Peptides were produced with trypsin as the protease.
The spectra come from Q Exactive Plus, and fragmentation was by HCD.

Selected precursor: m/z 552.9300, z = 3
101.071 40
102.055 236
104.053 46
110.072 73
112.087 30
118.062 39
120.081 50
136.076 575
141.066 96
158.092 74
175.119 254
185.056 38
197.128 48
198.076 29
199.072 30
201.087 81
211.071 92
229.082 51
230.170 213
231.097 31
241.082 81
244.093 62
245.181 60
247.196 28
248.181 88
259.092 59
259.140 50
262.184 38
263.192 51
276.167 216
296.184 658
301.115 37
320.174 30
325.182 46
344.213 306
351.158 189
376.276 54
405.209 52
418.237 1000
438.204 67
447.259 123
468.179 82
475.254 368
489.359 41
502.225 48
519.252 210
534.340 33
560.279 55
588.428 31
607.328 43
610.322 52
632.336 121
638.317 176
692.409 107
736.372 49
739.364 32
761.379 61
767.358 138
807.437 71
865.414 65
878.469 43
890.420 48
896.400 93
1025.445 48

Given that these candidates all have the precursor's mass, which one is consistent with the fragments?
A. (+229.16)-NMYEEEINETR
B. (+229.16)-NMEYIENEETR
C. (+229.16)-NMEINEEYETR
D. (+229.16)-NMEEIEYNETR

Choice A ((+229.16)-NMYEEEINETR). Compare the matched b and y ions: 13 for A, 7 for B, 5 for C and 6 for D.

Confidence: high
Identified fragments:
- 102.055: immonium E
- 104.053: immonium M
- 112.087: immonium R-NH3
- 136.076: immonium Y
- 158.092: y1-NH3+
- 175.119: y1+
- 230.170: intact tag
- 231.097: int(ET)
- 241.082: int(EE-H2O)
- 244.093: int(NE)
- 259.092: int(EE)
- 259.140: y2-NH3+
- 276.167: y2+
- 344.213: b1+
- 405.209: y3+
- 447.259: a2+
- 475.254: b2+
- 502.225: y4-NH3+
- 519.252: y4+
- 610.322: a3+
- 632.336: y5+
- 638.317: b3+
- 739.364: a4+
- 761.379: y6+
- 767.358: b4+
- 890.420: y7+
- 896.400: b5+
- 1025.445: b6+